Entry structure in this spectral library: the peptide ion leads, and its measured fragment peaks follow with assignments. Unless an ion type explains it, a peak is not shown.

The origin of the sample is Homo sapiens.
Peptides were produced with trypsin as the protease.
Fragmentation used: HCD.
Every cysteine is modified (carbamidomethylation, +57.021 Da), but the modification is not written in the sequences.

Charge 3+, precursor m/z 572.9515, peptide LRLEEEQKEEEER
- 101.071, 442 = Imm-Q
- 102.055, 775 = Imm-E
- 175.119, 746 = y1
- 240.134, 480 = int. KE-H2O
- 253.166, 238 = b2-NH3
- 258.145, 157 = int. KE
- 270.192, 156 = b2
- 304.161, 607 = y2
- 410.196, 175 = y6^2+
- 433.204, 250 = y3
- 465.711, 233 = y7-NH3^2+
- 512.321, 301 = b4
- 562.246, 519 = y4
- 567.280, 308 = parent-NH3^3+
- 641.360, 469 = b5
- 673.278, 150 = y5-H2O
- 691.288, 999 = y5
- 742.414, 200 = a6
- 770.406, 725 = b6
- 819.385, 384 = y6
- 898.458, 380 = b7
Probability: 90%

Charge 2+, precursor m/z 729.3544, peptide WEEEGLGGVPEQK
- 129.103, 65 = y1-H2O
- 159.092, 375 = Imm-W
- 257.162, 56 = y2-H2O
- 258.145, 84 = y2-NH3
- 259.093, 60 = int. EE
- 275.172, 121 = y2
- 288.135, 140 = a2
- 316.130, 308 = b2
- 355.162, 139 = int. PEQ
- 445.174, 102 = b3
- 501.268, 999 = y4
- 657.360, 81 = y6
- 714.380, 403 = y7
- 827.464, 114 = y8
- 884.487, 250 = y9
- 1013.528, 115 = y10
- 1142.574, 236 = y11
- 1271.620, 63 = y12
Probability: 99%

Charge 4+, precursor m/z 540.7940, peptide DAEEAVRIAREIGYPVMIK
- 102.055, 108 = Imm-E
- 104.053, 133 = Imm-M
- 129.102, 276 = y1-H2O
- 130.086, 235 = y1-NH3
- 136.076, 244 = Imm-Y
- 147.113, 356 = y1
- 159.077, 999 = a2
- 187.071, 293 = b2
- 260.197, 135 = y2
- 294.182, 125 = y5^2+
- 391.237, 80 = y3
- 572.671, 176 = y15^3+
- 587.354, 65 = y5
- 615.685, 405 = y16^3+
- 658.699, 912 = y17^3+
- 682.381, 132 = y18^3+
Probability: 99%

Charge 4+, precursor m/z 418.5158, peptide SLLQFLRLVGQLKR
- 101.071, 32 = Imm-Q
- 120.081, 31 = Imm-F
- 173.128, 999 = a2
- 175.119, 151 = y1
- 201.123, 149 = b2
- 242.149, 137 = int. LQ
- 264.170, 24 = y4-NH3^2+
- 303.214, 21 = y2
- 410.598, 56 = y10^3+
- 416.298, 37 = y3
- 453.286, 25 = y11^3+
- 485.319, 31 = y8^2+
- 490.979, 40 = y12^3+
- 541.861, 116 = y9^2+
- 544.354, 28 = y4
- 584.353, 22 = y5-NH3
- 601.376, 162 = y5
- 606.881, 62 = y10-NH3^2+
- 615.395, 783 = y10^2+
- 670.910, 203 = y11-NH3^2+
- 679.424, 400 = y11^2+
- 700.443, 26 = y6
- 813.528, 28 = y7
Probability: 99%